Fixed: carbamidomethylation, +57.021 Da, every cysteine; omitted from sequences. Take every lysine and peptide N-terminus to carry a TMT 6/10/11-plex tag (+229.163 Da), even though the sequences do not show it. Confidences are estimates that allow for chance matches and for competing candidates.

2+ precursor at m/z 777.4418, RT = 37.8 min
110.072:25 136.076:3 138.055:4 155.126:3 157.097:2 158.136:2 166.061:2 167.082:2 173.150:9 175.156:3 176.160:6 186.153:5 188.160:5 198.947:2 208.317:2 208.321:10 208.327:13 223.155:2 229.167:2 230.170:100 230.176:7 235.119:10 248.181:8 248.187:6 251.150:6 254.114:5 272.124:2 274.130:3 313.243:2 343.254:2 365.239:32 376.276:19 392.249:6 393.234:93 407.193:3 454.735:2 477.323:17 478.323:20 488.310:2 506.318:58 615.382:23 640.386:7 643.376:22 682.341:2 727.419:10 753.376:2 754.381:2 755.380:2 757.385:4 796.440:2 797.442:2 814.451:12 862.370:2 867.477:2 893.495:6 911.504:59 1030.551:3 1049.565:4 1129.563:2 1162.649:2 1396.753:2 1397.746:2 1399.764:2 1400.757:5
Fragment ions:
  110.07 imm(H)
  136.08 imm(Y)
  223.16 internal-LH-CO
  230.17 cleaved tag
  235.12 internal-HP
  251.15 internal-LH
  254.11 internal-PSS-H2O
  272.12 internal-PSS
  365.24 a1
  376.28 y1
  393.23 b1
  477.32 y2
  478.32 a2
  488.31 b2-H2O
  506.32 b2
  615.38 a3
  640.39 y3
  643.38 b3
  727.42 y4
  796.44 y5-H2O
  814.45 y5
  893.50 y6-H2O
  911.50 y6
  1030.55 y7-H2O
Rank 1: YLHPSSYTK, probability 99%
PTMs: only the fixed ones; Molecular formula: C67[13C]8H114N14[15N]2O19; Monoisotopic mass: 1552.8655 Da; Precursor error: +2.3 ppm; Explained intensity: 78%; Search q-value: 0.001; Source protein: Cullin-2 (CUL2, Q13617); Location: 253-261; Order taken from the database: none

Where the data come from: Organism of origin: Homo sapiens. The sample: run type: fraction series; material: cells; fraction: 8. Proteolytic enzyme: trypsin. Mass spectrometer: Q Exactive HF. Fragmentation method: HCD.